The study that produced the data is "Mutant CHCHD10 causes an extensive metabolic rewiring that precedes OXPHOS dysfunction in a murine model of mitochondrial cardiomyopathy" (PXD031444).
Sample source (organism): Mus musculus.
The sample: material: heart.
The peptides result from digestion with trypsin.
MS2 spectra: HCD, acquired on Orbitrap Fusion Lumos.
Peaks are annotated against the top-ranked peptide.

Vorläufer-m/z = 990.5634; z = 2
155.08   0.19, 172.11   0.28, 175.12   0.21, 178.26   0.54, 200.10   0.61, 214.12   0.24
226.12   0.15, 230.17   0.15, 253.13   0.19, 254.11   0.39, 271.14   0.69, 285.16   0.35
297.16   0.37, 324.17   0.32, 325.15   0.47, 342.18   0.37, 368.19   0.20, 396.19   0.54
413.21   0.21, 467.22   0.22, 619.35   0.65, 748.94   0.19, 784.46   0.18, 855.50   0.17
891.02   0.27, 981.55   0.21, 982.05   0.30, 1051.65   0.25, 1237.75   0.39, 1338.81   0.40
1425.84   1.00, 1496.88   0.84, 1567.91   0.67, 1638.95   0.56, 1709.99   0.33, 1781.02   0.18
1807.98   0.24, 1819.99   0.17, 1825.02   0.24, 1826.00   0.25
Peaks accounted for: 175.12 = y1 +R | 619.35 = y5 | 1051.65 = y6 +K[TMTpro] | 1237.75 = y8 +SV | 1338.81 = y9 +T | 1425.84 = y10 +S | 1496.88 = y11 +A | 748.94 = y11^2 | 1567.91 = y12 +A | 784.46 = y12^2 | 1638.95 = y13 +A | 1709.99 = y14 +A | 855.50 = y14^2 | 1781.02 = y15 +A | 891.02 = y15^2 | 200.10 = b2 +QA | 271.14 = b3 +A | 342.18 = b4 +A | 413.21 = b5 +A | 253.13 = b3-H2O | 254.11 = b3-NH3 | 324.17 = b4-H2O | 325.15 = b4-NH3 | 396.19 = b5-NH3 | 467.22 = b6-NH3 | 172.11 = a2 | 981.55 = precursor-H2O^2 | 982.05 = precursor-NH3^2 | 214.12 = internal AAA | 285.16 = internal AAAA
Shortlist:
1. QAAAAAASTSVK[TMTpro]PIFSR (99%)
Mods: a TMTpro tag on K12
Molecular formula: C81[13C]7H147N23[15N]2O26
Calculated monoisotopic mass: 1979.1125 Da
Matched intensity: 82%
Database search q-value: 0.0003
Taxon: Mus musculus
Observed mass: 1979.112 Da
Order not fixed by the main ion series: Q1-A2, S10-V11, P13-S16